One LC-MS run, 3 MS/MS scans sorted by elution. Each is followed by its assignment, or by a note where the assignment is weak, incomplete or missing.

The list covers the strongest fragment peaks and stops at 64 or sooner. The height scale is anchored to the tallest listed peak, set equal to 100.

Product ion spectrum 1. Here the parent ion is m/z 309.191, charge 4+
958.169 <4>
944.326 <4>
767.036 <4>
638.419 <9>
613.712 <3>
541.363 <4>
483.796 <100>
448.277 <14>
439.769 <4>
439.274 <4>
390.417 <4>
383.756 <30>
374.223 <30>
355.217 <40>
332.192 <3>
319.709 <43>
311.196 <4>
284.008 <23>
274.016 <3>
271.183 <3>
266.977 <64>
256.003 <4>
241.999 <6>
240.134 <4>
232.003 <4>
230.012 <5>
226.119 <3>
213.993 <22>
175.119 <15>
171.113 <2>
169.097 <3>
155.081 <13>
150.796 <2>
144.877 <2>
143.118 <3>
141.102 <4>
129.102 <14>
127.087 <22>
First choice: LGPAEKPPLRR [almost certain]
From protein: CapZ-interacting protein (RCSD1, Q6JBY9)
Fragment ions: y8^2 (483.796), y5^2 (319.709), y9^3 (355.217), y6^2 (383.756), y10^3 (374.223), internal GP-CO (127.087), y1 (175.119), y7^2 (448.277), internal GP (155.081), y7-NH3^2 (439.769), y5-NH3^2 (311.196), y7-H2O^2 (439.274), internal PA-CO (141.102), y4^2 (271.183), a2 (143.118), internal PA (169.097), internal GPA (226.119), b2 (171.113)

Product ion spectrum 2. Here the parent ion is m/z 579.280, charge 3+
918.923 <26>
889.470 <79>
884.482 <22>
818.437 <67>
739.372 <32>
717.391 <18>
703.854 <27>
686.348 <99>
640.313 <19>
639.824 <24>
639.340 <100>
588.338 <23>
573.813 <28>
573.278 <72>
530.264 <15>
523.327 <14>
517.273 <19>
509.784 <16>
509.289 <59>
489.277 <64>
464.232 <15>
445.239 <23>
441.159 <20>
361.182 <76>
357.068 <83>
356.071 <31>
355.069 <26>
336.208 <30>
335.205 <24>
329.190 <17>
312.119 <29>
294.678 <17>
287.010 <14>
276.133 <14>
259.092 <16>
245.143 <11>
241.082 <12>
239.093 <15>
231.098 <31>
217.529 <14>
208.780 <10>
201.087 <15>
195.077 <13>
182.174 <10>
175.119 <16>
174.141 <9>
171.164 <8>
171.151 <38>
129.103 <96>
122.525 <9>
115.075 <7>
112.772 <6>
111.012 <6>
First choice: EEAEMEKATEVKGER [almost certain]
From protein: CapZ-interacting protein (RCSD1, Q6JBY9)
Fragment ions: y11^2 (639.340), y8 (889.470), y3 (361.182), precursor-H2O^3 (573.278), y7 (818.437), y4 (489.277), y9^2 (509.289), y13^2 (739.372), a2 (231.098), b3-H2O (312.119), y10^2 (573.813), y12^2 (703.854), y8^2 (445.239), y5 (588.338), b4-H2O (441.159), y6 (717.391), y5^2 (294.678), y1 (175.119), b2 (259.092), internal EA (201.087), b2-H2O (241.082), y4^2 (245.143)

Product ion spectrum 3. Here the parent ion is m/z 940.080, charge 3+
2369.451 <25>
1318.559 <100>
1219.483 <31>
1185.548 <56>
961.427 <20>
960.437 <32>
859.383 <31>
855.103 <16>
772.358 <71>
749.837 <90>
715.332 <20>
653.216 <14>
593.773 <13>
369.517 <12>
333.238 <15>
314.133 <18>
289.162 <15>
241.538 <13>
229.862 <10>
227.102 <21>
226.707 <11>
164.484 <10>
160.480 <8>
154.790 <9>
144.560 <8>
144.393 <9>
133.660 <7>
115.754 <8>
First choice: EVDGQ[+0.9840]HPAQEEVPESPQTSGPEAENR [less likely]; or EVDGQHPAQ[+0.9840]EEVPESPQTSGPEAENR [less likely]; or EVDGQHPAQEEVPESPQTSGPEAENR isolated at M+1 [less likely]
From protein: CapZ-interacting protein (RCSD1, Q6JBY9)
Fragment ions for the leading candidate: y14^2 (749.837), y7 (772.358), y11 (1185.548), y9 (960.437), y8 (859.383), internal PE (227.102), y6 (715.332), internal PES (314.133), y2 (289.162)

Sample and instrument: The sample is from Homo sapiens. Fragmentation: HCD.